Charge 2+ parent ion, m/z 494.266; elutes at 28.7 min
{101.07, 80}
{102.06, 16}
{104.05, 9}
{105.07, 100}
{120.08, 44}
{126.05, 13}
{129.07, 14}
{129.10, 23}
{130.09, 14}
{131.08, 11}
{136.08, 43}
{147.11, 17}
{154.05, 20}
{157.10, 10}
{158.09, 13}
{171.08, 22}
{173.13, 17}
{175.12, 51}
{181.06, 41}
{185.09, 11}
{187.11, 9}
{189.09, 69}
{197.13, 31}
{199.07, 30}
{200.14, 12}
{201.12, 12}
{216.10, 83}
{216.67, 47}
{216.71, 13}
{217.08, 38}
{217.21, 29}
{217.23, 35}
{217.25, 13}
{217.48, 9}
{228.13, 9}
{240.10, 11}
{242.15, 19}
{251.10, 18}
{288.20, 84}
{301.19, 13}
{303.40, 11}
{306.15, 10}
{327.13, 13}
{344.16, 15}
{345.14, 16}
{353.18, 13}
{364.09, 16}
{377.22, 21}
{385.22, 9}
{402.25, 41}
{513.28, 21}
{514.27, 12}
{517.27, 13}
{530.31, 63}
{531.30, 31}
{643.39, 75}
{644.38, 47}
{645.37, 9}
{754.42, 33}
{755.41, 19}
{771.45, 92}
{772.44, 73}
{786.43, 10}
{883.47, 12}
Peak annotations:
- imm. Q, 101.07
- imm. E, 102.06
- y1-NH3, 158.09
- y1, 175.12
- b2-NH3, 199.07
- b2, 216.10
- y2, 288.20
- b3-NH3, 327.13
- b3, 344.16
- y3-NH3, 385.22
- y3, 402.25
- y4-H2O, 513.28
- y4-NH3, 514.27
- y4, 531.30
- y5, 644.38
- y6-H2O, 754.42
- y6-NH3, 755.41
- y6, 772.44
- y7-NH3, 883.47
Proposed peptide: SQQIENIR
Confidence: 0.99
Modifications: none | Order not shown by the fragments: S1-Q2

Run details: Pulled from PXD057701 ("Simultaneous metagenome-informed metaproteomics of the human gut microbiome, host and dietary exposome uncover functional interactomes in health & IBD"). Organisms in this study: Homo sapiens and Mus musculus. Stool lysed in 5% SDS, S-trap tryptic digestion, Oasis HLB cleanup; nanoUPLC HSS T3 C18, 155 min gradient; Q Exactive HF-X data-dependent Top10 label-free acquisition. The protease used was trypsin. Fragmentation type: HCD.